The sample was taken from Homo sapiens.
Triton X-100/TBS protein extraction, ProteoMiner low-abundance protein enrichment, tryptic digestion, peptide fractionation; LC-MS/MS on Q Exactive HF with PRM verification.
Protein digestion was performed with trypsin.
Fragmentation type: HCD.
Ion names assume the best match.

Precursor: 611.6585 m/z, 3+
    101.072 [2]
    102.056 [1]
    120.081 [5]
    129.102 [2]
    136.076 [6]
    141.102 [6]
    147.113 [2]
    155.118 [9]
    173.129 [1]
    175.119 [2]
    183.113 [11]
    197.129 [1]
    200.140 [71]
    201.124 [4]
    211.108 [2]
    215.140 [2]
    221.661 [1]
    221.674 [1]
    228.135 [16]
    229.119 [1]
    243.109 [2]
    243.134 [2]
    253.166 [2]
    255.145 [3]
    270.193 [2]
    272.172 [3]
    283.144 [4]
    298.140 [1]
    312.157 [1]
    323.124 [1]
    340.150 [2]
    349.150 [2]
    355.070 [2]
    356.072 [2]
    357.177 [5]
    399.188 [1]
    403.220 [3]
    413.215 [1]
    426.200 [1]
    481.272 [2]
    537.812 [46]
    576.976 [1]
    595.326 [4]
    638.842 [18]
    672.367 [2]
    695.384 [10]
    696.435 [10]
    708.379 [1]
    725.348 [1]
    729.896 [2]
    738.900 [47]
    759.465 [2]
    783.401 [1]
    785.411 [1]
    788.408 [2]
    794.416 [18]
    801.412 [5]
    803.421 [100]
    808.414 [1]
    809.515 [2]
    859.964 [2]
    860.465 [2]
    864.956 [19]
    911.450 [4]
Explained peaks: 101.072 = imm. Q, 102.056 = imm. E, 173.129 = SL-CO internal, 175.119 = y1, 183.113 = SL-H2O internal, 200.140 = a2, 201.124 = SL internal, 211.108 = b2-NH3, 215.140 = IE-CO internal, 228.135 = b2, 229.119 = DL internal, 243.109 = QN internal, 243.134 = IE internal, 255.145 = y2-NH3, 270.193 = LR internal, 272.172 = y2, 340.150 = b3-NH3, 357.177 = b3, 403.220 = y7^2, 426.200 = b4-H2O, 481.272 = y8^2, 537.812 = y9^2, 595.326 = y10^2, 638.842 = y11^2, 695.384 = y12^2, 708.379 = y6, 729.896 = y13-H2O^2, 738.900 = y13^2, 788.408 = y7-NH3, 794.416 = y14-H2O^2, 803.421 = y14^2, 859.964 = y15^2, 860.465 = y15^2 M+1
Assignment: NIESLSDLRPPPQNPR (confidence 99%)
Elemental formula: C78H129N25O26
Monoisotopic mass: 1831.9541 Da
Error: -0.2 ppm
Taxon: Homo sapiens
Stretches of unproven order: P11-N14